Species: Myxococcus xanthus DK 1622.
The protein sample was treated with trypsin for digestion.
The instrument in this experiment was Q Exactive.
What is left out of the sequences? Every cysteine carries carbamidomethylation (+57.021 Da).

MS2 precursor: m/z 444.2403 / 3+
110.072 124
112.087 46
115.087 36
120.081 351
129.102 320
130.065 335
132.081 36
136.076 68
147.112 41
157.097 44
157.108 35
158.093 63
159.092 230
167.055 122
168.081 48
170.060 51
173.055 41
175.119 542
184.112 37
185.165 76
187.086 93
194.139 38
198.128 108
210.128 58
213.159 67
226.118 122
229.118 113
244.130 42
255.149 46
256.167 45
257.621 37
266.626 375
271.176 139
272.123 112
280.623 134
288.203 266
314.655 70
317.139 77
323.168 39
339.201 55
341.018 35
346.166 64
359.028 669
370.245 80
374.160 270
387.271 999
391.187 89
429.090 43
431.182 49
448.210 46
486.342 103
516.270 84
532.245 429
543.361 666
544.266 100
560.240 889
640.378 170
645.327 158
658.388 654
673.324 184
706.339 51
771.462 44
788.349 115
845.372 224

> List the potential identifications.
RCGWLDGVVLR
Conf.: 99%

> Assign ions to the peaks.
y1 at 175.119, y2 at 288.203, y3 at 387.271, y3^2+ at 194.139, y4 at 486.342, y5 at 543.361, y6 at 658.388, b2 at 317.139, b3 at 374.160, b4 at 560.240, b4^2+ at 280.623, b5 at 673.324, b6 at 788.349, b7 at 845.372, y1-H2O at 157.108, y1-NH3 at 158.093, y2-NH3 at 271.176, y3-NH3 at 370.245, y6-H2O at 640.378, a3 at 346.166, a4 at 532.245, a5 at 645.327, int. GV-CO at 129.102, int. GV at 157.097, int. DG at 173.055, int. VL-CO at 185.165, int. VL at 213.159, int. LD at 229.118, int. GVV at 256.167, int. DGV at 272.123, imm. R-NH3 at 112.087, imm. W at 159.092